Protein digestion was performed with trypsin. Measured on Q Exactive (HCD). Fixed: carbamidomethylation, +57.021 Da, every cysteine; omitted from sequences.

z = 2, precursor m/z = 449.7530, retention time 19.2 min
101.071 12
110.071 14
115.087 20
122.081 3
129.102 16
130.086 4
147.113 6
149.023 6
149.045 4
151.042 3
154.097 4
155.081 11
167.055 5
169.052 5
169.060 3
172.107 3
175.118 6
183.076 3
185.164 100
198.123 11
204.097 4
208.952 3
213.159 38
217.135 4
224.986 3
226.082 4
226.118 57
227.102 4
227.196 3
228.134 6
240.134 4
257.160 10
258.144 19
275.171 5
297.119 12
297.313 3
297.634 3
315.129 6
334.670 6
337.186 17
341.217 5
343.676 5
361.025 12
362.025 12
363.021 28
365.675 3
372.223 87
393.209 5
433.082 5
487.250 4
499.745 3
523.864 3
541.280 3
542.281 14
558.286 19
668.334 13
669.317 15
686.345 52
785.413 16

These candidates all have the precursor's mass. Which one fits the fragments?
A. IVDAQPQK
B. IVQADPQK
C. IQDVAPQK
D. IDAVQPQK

(B)
b and y ions that find a matching peak: 8 for A, 11 for B, 5 for C and 5 for D.

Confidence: confident, 99%
What each peak is: 101.07: imm. Q | 129.10: y1-H2O | 130.09: y1-NH3 | 147.11: y1 | 185.16: a2 | 198.12: int(PQ-CO) | 213.16: b2 | 226.12: int(PQ) | 228.13: int(VQ) | 257.16: y2-H2O | 258.14: y2-NH3 | 275.17: y2 | 315.13: int(QAD) | 334.67: y6-H2O(2+) | 341.22: b3 | 343.68: y6(2+) | 372.22: y3 | 393.21: y7(2+) | 487.25: y4 | 558.29: y5 | 668.33: y6-H2O | 669.32: y6-NH3 | 686.35: y6 | 785.41: y7